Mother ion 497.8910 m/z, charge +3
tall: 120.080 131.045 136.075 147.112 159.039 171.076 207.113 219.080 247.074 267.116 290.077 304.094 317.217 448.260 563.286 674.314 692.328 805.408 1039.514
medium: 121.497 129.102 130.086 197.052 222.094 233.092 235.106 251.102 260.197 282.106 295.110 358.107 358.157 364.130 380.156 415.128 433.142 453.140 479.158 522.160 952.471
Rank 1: [+43.0058]-DMYSFLEDMGLK
Probability: 85%
Calculated mass: 1490.6422 Da
Precursor error: +6.0 ppm
Cleavages seen: 11 of 11
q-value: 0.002
From protein: Alpha-2-macroglobulin (A2M, P01023)
Protein positions: 665-676
Protein's organism: Homo sapiens
Interpreted peaks: {"F immonium": 120.080, "y1-18": 129.102, "y1-17": 130.086, "a1": 131.045, "Y immonium": 136.075, "y1": 147.112, "b1": 159.039, "int SF-28": 207.113, "int DM-28": 219.080, "int YS-18": 233.092, "int SF": 235.106, "int DM": 247.074, "int YS": 251.102, "y2": 260.197, "int MY-28": 267.116, "b2": 290.077, "int MY": 295.110, "int DMG": 304.094, "y3": 317.217, "int LED": 358.157, "y4": 448.260, "b3": 453.140, "b4-18": 522.160, "y5": 563.286, "y6-18": 674.314, "y6": 692.328, "y7": 805.408, "y8": 952.471, "y9": 1039.514}

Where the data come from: In terms of species, the sample is from Homo sapiens. Sample conditions: material: L-PRF conditioned medium; extract: conditioned medium, 3 kDa ultrafiltration. The protein sample was treated with trypsin for digestion. Data were collected with HCD fragmentation on LTQ Orbitrap Elite.